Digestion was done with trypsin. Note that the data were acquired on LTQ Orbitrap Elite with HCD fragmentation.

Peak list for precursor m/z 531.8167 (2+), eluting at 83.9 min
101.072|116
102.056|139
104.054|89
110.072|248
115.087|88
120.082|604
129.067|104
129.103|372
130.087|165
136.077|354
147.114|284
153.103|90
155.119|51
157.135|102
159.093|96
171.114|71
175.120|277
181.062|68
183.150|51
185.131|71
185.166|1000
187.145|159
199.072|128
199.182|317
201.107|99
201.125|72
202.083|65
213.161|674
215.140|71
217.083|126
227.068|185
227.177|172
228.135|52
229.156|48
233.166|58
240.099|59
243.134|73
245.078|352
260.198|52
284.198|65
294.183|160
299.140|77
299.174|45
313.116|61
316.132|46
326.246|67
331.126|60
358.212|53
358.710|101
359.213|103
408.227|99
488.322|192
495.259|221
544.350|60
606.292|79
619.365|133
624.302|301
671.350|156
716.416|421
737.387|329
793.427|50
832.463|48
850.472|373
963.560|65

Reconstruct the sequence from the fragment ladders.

Precursor at m/z 531.8167 and 2+, hence neutral mass 1061.619 Da.

Starting from water plus a proton (19.018), the y series reads from the C-terminus:
y1 147.114: +128.096 = K
y2 294.183: +147.069 = F
y3 408.227: +114.044 = N
y4 495.259: +87.032 = S
y5 624.302: +129.043 = E
y6 737.387: +113.085 = L/I
y7 850.472: +113.085 = L/I
y8 963.560: +113.088 = L/I
Gap from the last y ion to MH+: 99.07 = V

b ladder, read from the N-terminal end, beginning with a proton (1.007):
b2 213.161: +212.154 = perhaps L/I + V (order unknown)
b3 326.246: +113.085 = L/I

The sequence assigned to this spectrum is VLLIESNFK, and its computed mass is 1061.612 Da. These steps cannot tell L from I.

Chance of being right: 99%
Peak identities:
147.114  y1 +K
294.183  y2 +F
408.227  y3 +N
495.259  y4 +S
624.302  y5 +E
737.387  y6 +I
850.472  y7 +L
963.560  y8 +L
213.161  b2 +VL
326.246  b3 +L
129.103  y1-H2O
130.087  y1-NH3
606.292  y5-H2O
832.463  y7-H2O
185.166  a2
199.072  internal-ES-H2O
199.182  internal-LL-CO
202.083  internal-SN
215.140  internal-IE-CO
217.083  internal-ES
227.177  internal-LL
243.134  internal-IE
313.116  internal-ESN-H2O
331.126  internal-ESN
102.056  Imm-E
120.082  Imm-F